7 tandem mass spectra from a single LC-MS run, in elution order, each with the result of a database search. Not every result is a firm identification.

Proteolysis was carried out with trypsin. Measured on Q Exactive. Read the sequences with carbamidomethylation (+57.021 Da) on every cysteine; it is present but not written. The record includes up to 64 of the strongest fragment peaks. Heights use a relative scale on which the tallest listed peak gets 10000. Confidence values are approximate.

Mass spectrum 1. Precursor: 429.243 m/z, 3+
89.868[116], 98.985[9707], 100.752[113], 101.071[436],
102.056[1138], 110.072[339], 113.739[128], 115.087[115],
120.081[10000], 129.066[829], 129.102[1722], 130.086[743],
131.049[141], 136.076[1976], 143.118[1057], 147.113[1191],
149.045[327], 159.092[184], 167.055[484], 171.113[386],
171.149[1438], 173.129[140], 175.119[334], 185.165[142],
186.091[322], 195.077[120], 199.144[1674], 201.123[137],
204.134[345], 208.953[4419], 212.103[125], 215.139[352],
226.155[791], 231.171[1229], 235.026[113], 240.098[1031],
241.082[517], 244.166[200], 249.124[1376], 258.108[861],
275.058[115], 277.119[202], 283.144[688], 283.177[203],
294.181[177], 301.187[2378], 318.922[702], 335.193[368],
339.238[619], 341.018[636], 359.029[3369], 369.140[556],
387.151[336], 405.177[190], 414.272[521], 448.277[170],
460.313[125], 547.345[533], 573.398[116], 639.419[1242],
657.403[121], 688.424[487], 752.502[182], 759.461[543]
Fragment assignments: 147.113 -> y1 +K, 204.134 -> y2 +G, 301.187 -> y3 +P, 414.272 -> y4 +L, 639.419 -> y6 +PK, 752.502 -> y7 +I, 277.119 -> b2 +FE, 405.177 -> b3 +Q, 129.102 -> y1-H2O, 130.086 -> y1-NH3, 283.177 -> y3-H2O, 249.124 -> a2, 339.238 -> int IPK, 369.140 -> int EQE-H2O, 387.151 -> int EQE, 101.071 -> Imm-Q, 102.056 -> Imm-E, 120.081 -> Imm-F
Proposed peptides:
#1 FEQEIPKLPGK (0.99)
PTMs: none; Monoisotopic mass: 1284.7078 Da; Matched intensity: 38%; Order not fixed by the main ion series: F1-E2, P6-K7

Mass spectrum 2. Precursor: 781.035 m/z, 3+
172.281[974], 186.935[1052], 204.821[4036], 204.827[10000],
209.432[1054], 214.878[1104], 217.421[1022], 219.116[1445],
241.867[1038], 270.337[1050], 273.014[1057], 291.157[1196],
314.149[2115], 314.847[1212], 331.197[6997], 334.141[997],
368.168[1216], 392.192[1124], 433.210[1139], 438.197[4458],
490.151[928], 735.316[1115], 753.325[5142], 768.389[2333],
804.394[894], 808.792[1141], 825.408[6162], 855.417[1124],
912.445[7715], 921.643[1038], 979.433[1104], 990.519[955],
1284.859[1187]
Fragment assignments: 331.197 -> y3 +PSK, 768.389 -> y8, 825.408 -> y9 +G, 912.445 -> y10 +S, 753.325 -> b8, 735.316 -> b8-H2O, 368.168 -> b8-H2O^2, 979.433 -> b10-H2O, 334.141 -> int SVM(ox), 433.210 -> int SVM(ox)V, 438.197 -> int PGPAD
Proposed peptides:
#1 SGNHVNGSPFSVM(ox)VSGPGPADPSK (0.60)

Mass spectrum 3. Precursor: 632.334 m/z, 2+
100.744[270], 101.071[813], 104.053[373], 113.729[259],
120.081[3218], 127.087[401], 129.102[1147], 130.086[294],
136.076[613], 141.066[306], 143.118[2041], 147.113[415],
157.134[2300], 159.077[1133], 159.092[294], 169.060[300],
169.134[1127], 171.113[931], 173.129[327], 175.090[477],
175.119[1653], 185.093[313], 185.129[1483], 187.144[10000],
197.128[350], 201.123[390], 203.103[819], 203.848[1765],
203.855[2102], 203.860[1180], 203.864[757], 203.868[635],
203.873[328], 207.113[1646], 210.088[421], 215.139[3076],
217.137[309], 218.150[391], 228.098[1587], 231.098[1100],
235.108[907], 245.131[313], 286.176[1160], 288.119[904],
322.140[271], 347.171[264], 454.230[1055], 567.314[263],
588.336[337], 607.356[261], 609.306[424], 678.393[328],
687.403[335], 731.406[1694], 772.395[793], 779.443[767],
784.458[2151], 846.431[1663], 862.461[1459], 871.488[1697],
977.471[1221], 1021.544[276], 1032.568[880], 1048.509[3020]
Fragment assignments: 147.113 -> y1 +K, 218.150 -> y2 +A, 588.336 -> y5 +QEI, 687.403 -> y6 +V, 784.458 -> y7 +P, 871.488 -> y8 +S, 159.077 -> b2 +AS, 129.102 -> y1-H2O, 130.086 -> y1-NH3, 201.123 -> y2-NH3, 141.066 -> b2-H2O, 228.098 -> b3-H2O, 101.071 -> Imm-Q, 120.081 -> Imm-F
Proposed peptides:
#1 ASSFSPVQEIAK (0.99)
PTMs: none; Monoisotopic mass: 1262.6507 Da; Matched intensity: 20%; Order not fixed by the main ion series: A1-S2, S3-F4, Q8-I10

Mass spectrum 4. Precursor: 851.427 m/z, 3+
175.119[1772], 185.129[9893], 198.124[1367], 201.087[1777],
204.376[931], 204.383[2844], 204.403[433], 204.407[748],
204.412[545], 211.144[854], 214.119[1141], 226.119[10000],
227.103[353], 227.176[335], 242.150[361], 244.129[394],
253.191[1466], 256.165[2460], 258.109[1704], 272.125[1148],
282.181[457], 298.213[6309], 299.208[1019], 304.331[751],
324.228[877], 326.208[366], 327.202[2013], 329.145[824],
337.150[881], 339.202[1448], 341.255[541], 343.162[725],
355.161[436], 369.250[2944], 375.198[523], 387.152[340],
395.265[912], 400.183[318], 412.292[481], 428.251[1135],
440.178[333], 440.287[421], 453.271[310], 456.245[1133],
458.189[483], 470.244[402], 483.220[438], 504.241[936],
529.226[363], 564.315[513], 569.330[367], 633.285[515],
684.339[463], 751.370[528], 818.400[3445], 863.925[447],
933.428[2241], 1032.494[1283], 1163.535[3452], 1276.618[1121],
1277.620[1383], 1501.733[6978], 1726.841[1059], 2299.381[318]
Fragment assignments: 175.119 -> y1 +R, 375.198 -> y3 +AE, 504.241 -> y4 +E, 633.285 -> y5 +E, 818.400 -> y7 +GK, 933.428 -> y8 +D, 1032.494 -> y9 +V, 1163.535 -> y10 +M, 1276.618 -> y11 +I, 1501.733 -> y13 +PQ, 751.370 -> y13^2, 1726.841 -> y15 +PQ, 863.925 -> y15^2, 185.129 -> b2 +AL, 298.213 -> b3 +L, 369.250 -> b4 +A, 440.287 -> b5 +A, 569.330 -> b6 +E, 341.255 -> a4, 412.292 -> a5, 198.124 -> int PQ-CO, 201.087 -> int AE, 226.119 -> int PQ, 227.103 -> int EP, 227.176 -> int LL, 242.150 -> int QI, 256.165 -> int LAA, 258.109 -> int AEG, 272.125 -> int AAE, 329.145 -> int AAEG, 337.150 -> int EPQ-H2O, 339.202 -> int PQI, 355.161 -> int EPQ, 387.152 -> int EGAE, 470.244 -> int PQIM, 564.315 -> int PQPQI, 684.339 -> int PQIMVD, 1277.620 -> y11 M+1
Proposed peptides:
#1 ALLAAEGAEPQPQIMVDGKEEAER (0.99)
PTMs: none; Monoisotopic mass: 2551.2588 Da; Matched intensity: 77%; Order not fixed by the main ion series: A1-L2, G7-E9, P10-Q11, P12-Q13, G18-K19, A22-E23

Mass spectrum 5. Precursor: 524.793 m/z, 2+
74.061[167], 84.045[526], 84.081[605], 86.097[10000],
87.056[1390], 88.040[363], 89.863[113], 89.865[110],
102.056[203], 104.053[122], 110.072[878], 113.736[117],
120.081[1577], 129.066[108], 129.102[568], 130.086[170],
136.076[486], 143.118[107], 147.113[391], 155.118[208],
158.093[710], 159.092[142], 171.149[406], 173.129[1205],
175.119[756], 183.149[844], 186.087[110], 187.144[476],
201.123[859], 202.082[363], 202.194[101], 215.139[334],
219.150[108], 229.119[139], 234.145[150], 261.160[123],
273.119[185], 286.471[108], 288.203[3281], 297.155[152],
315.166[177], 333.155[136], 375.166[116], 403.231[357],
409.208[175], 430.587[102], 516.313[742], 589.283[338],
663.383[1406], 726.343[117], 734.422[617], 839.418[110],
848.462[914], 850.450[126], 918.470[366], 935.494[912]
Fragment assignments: 175.119 -> y1 +R, 288.203 -> y2 +L, 403.231 -> y3 +D, 516.313 -> y4 +L, 663.383 -> y5 +F, 734.422 -> y6 +A, 848.462 -> y7 +N, 935.494 -> y8 +S, 201.123 -> b2 +LS, 315.166 -> b3 +N, 158.093 -> y1-NH3, 918.470 -> y8-NH3, 297.155 -> b3-H2O, 173.129 -> a2, 186.087 -> int NA, 202.082 -> int SN, 229.119 -> int LD, 261.160 -> int FL, 273.119 -> int SNA, 333.155 -> int NAF, 86.097 -> Imm-L/I, 87.056 -> Imm-N, 88.040 -> Imm-D, 120.081 -> Imm-F
Proposed peptides:
#1 LSNAFLDLR (0.99)
PTMs: none; Monoisotopic mass: 1047.5713 Da; Matched intensity: 76%; Order not fixed by the main ion series: none

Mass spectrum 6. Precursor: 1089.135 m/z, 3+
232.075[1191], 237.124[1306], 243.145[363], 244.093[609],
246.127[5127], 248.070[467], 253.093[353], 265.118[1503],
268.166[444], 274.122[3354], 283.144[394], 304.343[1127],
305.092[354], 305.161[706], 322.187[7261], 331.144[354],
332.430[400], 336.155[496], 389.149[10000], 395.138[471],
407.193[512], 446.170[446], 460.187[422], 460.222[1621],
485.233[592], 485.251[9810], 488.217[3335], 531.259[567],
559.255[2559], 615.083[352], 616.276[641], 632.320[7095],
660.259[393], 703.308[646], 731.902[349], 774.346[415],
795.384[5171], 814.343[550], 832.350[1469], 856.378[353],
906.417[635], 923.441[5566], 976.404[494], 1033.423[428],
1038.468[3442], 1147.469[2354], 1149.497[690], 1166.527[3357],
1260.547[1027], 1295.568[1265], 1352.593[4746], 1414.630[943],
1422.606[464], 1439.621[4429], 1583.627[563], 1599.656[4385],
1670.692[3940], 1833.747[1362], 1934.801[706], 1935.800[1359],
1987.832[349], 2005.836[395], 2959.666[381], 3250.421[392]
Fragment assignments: 322.187 -> y2 +FR, 485.251 -> y3 +Y, 632.320 -> y4 +F, 795.384 -> y5 +Y, 923.441 -> y6 +Q, 1038.468 -> y7 +D, 1166.527 -> y8 +Q, 1295.568 -> y9 +E, 1352.593 -> y10 +G, 1439.621 -> y11 +S, 1599.656 -> y12 +C, 1670.692 -> y13 +A, 1833.747 -> y14 +Y, 1934.801 -> y15 +T, 2005.836 -> y16 +A, 274.122 -> b2 +CL, 389.149 -> b3 +D, 488.217 -> b4 +V, 559.255 -> b5 +A, 616.276 -> b6 +G, 703.308 -> b7 +S, 832.350 -> b8 +E, 976.404 -> b10 +GS, 1033.423 -> b11 +G, 1147.469 -> b12 +N, 1260.547 -> b13 +I, 305.161 -> y2-NH3, 906.417 -> y6-NH3, 1149.497 -> y8-NH3, 1422.606 -> y11-NH3, 1987.832 -> y16-H2O, 814.343 -> b8-H2O, 1414.630 -> b15-H2O, 246.127 -> a2, 460.222 -> a4, 531.259 -> a5, 232.075 -> int AC, 237.124 -> int TY-CO, 244.093 -> int QD, 248.070 -> int CS, 265.118 -> int TY, 305.092 -> int CSG, 336.155 -> int ATY, 395.138 -> int YAC, 407.193 -> int ATYA, 1935.800 -> y15 M+1
Proposed peptides:
#1 CLDVAGSEGSGNIATYACSGEQDQYFYFR (0.99)
PTMs: only the fixed ones; Monoisotopic mass: 3264.3764 Da; Matched intensity: 93%; Order not fixed by the main ion series: C1-L2, G9-S10, F28-R29

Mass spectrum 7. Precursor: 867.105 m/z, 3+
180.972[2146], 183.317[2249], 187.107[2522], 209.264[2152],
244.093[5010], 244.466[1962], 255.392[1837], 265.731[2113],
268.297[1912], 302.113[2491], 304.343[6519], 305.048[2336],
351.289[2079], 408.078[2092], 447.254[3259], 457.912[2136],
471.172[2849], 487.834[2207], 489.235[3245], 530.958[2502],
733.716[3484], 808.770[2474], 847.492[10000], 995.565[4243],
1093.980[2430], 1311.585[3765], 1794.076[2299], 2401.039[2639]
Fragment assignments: 847.492 -> y7, 244.093 -> b2 +DQ, 1311.585 -> b11-H2O, 471.172 -> int PEED, 489.235 -> int PYID
Proposed peptides:
#1 DQWTKPEEDISYLFPYIDLVK (0.60)